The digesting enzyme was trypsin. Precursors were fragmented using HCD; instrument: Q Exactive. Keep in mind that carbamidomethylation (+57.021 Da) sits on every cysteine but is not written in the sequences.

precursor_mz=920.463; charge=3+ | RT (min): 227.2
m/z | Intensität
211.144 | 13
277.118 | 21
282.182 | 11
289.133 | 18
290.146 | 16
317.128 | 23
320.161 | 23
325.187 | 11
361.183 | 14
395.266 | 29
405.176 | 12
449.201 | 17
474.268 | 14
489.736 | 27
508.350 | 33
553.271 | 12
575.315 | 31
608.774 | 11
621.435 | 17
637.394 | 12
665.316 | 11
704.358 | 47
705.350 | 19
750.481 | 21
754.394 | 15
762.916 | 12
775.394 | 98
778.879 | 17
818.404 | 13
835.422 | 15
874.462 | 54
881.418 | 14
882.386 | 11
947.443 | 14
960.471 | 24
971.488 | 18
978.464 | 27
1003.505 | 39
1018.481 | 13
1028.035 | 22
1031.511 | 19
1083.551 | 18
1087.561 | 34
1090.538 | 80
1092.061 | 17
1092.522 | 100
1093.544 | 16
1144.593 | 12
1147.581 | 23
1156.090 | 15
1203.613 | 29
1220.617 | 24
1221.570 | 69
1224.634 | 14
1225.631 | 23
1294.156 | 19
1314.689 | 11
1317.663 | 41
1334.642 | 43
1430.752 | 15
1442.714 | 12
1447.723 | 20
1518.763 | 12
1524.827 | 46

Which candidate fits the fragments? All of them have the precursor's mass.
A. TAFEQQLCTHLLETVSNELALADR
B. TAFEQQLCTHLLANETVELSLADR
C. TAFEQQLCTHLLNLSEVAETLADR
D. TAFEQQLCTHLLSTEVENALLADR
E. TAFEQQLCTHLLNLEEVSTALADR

Best fit: C

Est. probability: 99%
Fragment assignments: y2 290.146, y3 361.183, y4 474.268, y5 575.315, y6 704.358, y7 775.394, y8 874.462, y9 1003.505, y10 1090.538, y11 1203.613, y12 1317.663, y13 1430.752, y17++ 971.488, y18++ 1028.035, y19++ 1092.061, y20++ 1156.090, y21++ 1220.617, y22++ 1294.156, b3 320.161, b4 449.201, b7 818.404, b10++ 608.774, b11++ 665.316, b12 1442.714, b13++ 778.879, b14++ 835.422, y19-NH3++ 1083.551, y20-NH3++ 1147.581, int(FE) 277.118, int(FEQ) 405.176